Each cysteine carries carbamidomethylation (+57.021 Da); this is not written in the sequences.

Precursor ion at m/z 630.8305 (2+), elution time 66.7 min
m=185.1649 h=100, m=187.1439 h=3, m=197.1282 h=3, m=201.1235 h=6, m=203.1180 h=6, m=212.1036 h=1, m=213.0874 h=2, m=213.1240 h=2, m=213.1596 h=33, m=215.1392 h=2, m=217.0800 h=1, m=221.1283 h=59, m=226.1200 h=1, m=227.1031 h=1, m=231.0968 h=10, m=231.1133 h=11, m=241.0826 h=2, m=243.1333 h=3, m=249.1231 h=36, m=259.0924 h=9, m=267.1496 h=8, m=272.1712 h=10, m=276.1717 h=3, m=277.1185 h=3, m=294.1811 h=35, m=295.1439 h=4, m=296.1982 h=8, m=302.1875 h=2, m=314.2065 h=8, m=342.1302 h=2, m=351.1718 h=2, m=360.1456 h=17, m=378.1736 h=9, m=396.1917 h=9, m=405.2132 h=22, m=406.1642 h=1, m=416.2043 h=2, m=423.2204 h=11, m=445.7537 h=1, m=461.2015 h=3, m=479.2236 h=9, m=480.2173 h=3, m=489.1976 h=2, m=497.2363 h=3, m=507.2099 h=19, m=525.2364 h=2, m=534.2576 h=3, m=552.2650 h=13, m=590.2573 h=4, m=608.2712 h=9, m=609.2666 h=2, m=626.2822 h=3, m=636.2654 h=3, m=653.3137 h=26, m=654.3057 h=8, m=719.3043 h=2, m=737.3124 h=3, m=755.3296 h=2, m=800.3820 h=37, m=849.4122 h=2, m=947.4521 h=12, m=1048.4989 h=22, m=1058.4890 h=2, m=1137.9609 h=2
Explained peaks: 294.1811 is y2 +FK | 423.2204 is y3 +E | 552.2650 is y4 +E | 653.3137 is y5 +T | 800.3820 is y6 +F | 947.4521 is y7 +F | 1048.4989 is y8 +T | 213.1596 is b2 +LV | 314.2065 is b3 +T | 276.1717 is y2-H2O | 405.2132 is y3-H2O | 534.2576 is y4-H2O | 296.1982 is b3-H2O | 185.1649 is a2 | 201.1235 is int. VT | 213.0874 is int. TE-H2O | 221.1283 is int. TF-CO | 231.0968 is int. TE | 231.1133 is int. TF-H2O | 241.0826 is int. EE-H2O | 249.1231 is int. TF | 259.0924 is int. EE | 267.1496 is int. FF-CO | 277.1185 is int. EF | 295.1439 is int. FF | 396.1917 is int. TFF | 497.2363 is int. TFFT | 507.2099 is int. FTEE | 525.2364 is int. FFTE
ID: LVTFFTEEFK
Confidence: 0.99
Runners-up: none found
Formula: C62H89N11O17 | Mass error: +2.1 ppm | Share of listed intensity explained: 80% | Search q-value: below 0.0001 | Measured neutral mass: 1259.646 Da | Residues the ladder does not order: L1-V2, F9-K10

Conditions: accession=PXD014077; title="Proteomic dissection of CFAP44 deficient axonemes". Sample source (organism): Leishmania mexicana MHOM/GT/2001/U1103. The sample: strain: MHOM/GT/2001/U1103 Cas9 T7; material: flagellar skeletons (axonemes) of promastigotes; genotype: parental (Cas9 T7); extract: detergent- and salt-insoluble flagellar skeleton fraction. The enzyme used for digestion was trypsin. Precursors were fragmented using HCD; instrument: Q Exactive.